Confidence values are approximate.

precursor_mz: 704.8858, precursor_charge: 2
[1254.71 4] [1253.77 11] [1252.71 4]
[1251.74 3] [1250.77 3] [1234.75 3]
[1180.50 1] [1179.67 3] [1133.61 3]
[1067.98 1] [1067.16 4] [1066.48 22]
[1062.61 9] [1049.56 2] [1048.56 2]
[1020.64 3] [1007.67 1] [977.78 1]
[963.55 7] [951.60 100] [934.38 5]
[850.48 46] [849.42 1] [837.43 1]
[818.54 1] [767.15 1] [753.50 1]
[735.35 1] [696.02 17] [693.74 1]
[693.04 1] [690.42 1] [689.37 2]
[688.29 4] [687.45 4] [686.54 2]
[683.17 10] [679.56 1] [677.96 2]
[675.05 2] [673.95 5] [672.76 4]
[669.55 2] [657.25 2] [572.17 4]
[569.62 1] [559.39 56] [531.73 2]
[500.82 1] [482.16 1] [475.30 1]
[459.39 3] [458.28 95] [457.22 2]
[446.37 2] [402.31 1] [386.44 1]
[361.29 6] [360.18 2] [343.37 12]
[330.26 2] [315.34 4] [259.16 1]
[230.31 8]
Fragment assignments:
446.37 → y4
559.39 → y5
951.60 → y8
1066.48 → y9
343.37 → b1
458.28 → b2
572.17 → b3
850.48 → b5
963.55 → b6
1062.61 → b7
1133.61 → b8
1234.75 → b9
330.26 → y3-NH3
934.38 → y8-NH3
1048.56 → y9-H2O
315.34 → a1
696.02 → prec-H2O++
459.39 → b2 isotope
Call: (+229.16)-LN(+0.98)NYDLVATR
Confidence: 98%
Competing matches: nothing close
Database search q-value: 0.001
From protein: Ankyrin repeat protein (PAPYR_10338, A0ABQ8U654)
Location: 1341-1350
Species: Paratrimastix pyriformis

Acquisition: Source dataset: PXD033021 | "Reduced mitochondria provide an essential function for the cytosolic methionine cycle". Organism: Paratrimastix pyriformis. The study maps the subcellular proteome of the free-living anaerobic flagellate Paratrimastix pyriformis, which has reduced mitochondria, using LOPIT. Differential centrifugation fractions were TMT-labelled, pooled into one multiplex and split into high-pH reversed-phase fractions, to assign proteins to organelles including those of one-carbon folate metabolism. The sample: material: cells; tmt channels: differential centrifugation subcellular fractions (LOPIT). The peptides come from proteins digested with trypsin. Precursors were fragmented using CID; instrument: Orbitrap Fusion. Fragments were measured at unit resolution, so match them within 0.5 m/z.